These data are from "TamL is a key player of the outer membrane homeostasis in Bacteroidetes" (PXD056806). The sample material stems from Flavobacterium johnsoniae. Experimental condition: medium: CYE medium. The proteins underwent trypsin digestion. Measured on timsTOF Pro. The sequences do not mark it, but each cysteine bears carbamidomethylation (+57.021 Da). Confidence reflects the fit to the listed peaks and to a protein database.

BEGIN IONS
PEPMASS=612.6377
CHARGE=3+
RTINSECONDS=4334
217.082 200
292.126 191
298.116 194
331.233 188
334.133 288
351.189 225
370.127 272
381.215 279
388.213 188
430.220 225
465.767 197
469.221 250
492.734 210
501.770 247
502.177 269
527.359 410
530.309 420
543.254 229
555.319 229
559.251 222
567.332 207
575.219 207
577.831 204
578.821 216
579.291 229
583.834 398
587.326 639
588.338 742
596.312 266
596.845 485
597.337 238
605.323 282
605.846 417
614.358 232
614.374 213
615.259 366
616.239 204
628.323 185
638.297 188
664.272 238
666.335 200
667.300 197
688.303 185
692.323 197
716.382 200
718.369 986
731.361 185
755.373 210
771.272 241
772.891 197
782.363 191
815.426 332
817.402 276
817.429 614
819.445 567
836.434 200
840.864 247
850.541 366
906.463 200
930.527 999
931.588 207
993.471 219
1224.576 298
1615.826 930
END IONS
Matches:
1. GYANEEELIVMGHVFK (confidence 90%)
Chemical formula: C83H126N20O25S
Explained intensity: 29%
Residues whose order the peaks leave open: G1-Y2, N4-L8, H13-K16
Peak identities: y8 930.527; y6 718.369; y14 1615.826; y5 587.326; y7 817.429; y4 530.309; int NEEE 502.177; y10-18^2 577.831; y8^2 465.767; y13^2 772.891; b3 292.126